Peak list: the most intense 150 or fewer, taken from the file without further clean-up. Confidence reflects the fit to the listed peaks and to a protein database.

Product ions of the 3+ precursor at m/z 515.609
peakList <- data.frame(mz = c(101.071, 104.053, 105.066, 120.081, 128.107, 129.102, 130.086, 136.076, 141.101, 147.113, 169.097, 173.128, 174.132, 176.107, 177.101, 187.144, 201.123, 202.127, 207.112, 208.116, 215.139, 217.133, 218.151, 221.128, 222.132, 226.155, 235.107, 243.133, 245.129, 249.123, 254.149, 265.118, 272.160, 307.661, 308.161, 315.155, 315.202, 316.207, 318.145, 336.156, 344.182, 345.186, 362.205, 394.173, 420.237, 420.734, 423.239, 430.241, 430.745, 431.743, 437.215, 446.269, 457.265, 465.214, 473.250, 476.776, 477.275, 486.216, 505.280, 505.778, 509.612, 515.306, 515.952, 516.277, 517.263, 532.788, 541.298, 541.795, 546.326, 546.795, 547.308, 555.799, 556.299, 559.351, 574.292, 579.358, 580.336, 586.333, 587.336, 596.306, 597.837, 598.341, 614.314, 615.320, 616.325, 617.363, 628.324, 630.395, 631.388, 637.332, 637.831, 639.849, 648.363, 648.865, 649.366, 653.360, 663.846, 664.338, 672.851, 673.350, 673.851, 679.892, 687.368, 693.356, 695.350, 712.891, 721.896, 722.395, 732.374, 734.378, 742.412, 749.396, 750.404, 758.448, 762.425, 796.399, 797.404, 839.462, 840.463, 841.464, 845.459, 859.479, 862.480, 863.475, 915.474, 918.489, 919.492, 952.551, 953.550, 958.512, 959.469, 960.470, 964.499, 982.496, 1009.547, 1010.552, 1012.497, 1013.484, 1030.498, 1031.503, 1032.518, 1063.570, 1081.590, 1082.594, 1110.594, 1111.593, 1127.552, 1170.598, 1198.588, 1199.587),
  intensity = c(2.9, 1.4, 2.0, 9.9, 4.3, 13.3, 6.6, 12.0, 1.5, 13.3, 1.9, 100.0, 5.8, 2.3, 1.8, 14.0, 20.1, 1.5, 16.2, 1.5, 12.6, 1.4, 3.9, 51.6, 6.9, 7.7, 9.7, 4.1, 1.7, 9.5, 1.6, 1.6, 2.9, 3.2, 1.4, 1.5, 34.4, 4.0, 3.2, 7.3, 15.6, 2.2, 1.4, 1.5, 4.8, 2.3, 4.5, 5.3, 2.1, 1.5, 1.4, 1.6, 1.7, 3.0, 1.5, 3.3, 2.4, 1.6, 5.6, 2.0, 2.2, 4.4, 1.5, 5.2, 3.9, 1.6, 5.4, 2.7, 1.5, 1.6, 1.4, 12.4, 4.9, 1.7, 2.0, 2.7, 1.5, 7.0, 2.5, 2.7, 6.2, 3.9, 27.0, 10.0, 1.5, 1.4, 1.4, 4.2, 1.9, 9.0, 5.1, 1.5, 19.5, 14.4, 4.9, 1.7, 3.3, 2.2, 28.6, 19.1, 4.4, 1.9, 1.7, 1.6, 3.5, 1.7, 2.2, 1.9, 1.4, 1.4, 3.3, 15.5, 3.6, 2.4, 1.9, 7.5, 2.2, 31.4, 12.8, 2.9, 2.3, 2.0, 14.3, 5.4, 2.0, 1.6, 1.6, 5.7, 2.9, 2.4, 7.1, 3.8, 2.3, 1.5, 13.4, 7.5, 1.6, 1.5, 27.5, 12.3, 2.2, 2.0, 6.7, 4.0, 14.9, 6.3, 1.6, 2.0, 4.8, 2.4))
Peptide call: SIAYTFLYRDPAK
Reliability: firm, 99%
Share of listed intensity explained: 48%
From protein: Phenylalanine--tRNA ligase beta subunit (pheT, B2UP38)
Residues: 799-811
Organism: Akkermansia muciniphila
Residues whose order the peaks leave open: S1-I2, R9-D10
Interpreted peaks:
120.081  Imm-F
129.102  y1-H2O
130.086  y1-NH3
136.076  Imm-Y
141.101  int. PA-CO
147.113  y1
169.097  int. PA
173.128  a2
174.132  a2 iso1
201.123  b2
202.127  b2 iso1
207.112  int. AY-CO
208.116  int. AY-CO iso1
218.151  y2
235.107  int. AY
254.149  b3-H2O
265.118  int. YT
272.160  b3
315.202  y3
316.207  y3 iso1
318.145  int. AYT-H2O
336.156  int. AYT
362.205  int. TFL
431.743  y7^2+
505.280  y8^2+
505.778  y8^2+ iso1
546.795  y9-H2O^2+
555.799  y9^2+
556.299  y9^2+ iso1
586.333  y5
587.336  y5 iso1
628.324  y10-H2O^2+
637.332  y10^2+
637.831  y10^2+ iso1
663.846  y11-H2O^2+
664.338  b11^2+
672.851  y11^2+
673.350  y11^2+ iso1
673.851  y11^2+ iso2
732.374  y6-NH3
749.396  y6
750.404  y6 iso1
845.459  y7-NH3
862.480  y7
1009.547  y8
1010.552  y8 iso1
1110.594  y9
1111.593  y9 iso1
Further peaks fit a co-eluting peptide: TFTLELPKPPSGEK, 3+, precursor 515.28. Ions: b2 249.123, y5 517.263, y6 614.314, y7 742.412, y8 839.462, y9 952.551, y10 1081.590

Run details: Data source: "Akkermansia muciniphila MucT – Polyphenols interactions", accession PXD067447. The analysed material came from Akkermansia muciniphila ATCC BAA-835. The peptides come from proteins digested with trypsin. Fragmentation was carried out by HCD, with Orbitrap Exploris 480 as the instrument.